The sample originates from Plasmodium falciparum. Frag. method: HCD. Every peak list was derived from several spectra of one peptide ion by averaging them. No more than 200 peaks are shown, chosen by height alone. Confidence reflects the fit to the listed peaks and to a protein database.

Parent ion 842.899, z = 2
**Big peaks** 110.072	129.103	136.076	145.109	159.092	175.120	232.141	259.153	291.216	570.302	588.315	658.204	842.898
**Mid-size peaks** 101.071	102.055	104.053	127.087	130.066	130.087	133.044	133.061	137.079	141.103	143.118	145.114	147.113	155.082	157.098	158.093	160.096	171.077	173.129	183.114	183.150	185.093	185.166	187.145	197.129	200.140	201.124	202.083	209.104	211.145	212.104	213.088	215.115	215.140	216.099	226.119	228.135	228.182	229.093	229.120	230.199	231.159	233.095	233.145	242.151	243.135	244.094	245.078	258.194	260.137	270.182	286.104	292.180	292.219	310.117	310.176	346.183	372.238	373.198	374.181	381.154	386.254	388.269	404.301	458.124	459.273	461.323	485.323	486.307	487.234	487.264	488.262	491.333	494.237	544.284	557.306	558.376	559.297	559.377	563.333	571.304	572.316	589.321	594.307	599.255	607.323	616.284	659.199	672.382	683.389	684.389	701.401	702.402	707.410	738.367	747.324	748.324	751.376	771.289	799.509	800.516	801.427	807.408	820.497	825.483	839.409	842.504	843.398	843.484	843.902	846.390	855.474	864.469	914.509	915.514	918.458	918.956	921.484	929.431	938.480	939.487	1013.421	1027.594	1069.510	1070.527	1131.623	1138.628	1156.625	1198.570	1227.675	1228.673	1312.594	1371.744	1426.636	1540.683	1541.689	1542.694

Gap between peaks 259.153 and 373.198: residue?
Gap: 114.045 | Match: asparagine (N) | Residue mass: 114.043

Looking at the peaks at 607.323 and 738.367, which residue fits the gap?
The gap is 131.044, which matches methionine (M), residue mass 131.040.

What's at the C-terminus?
R = arginine.

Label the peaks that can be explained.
[(175.120, "y1 +R"), (232.141, "y2 +G"), (494.237, "y4 +FD"), (607.323, "y5 +L"), (738.367, "y6 +M"), (839.409, "y7 +T"), (938.480, "y8 +V"), (1198.570, "y10 +EM"), (259.153, "b1 +(itraq4)-N"), (373.198, "b2 +N"), (616.284, "b4 +NE"), (747.324, "b5 +M"), (846.390, "b6 +V"), (158.093, "y1-NH3"), (215.115, "y2-NH3"), (599.255, "b4-NH3"), (929.431, "b7-H2O"), (231.159, "a1"), (842.898, "precursor^2"), (346.183, "TML internal"), (102.055, "immonium E"), (104.053, "immonium M"), (145.109, "tag ion"), (233.145, "y2 13C"), (748.324, "b5 13C"), (843.398, "precursor^2 13C"), (843.902, "precursor^2 13C2"), (939.487, "y8 13C")]

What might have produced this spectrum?
(itraq4)-NNNEMVTMLFDGR
Posterior probability: 99%

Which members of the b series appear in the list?
b1, b2, b4, b5 and b6.

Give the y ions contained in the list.
y1, y2, y4, y5, y6, y7, y8 and y10.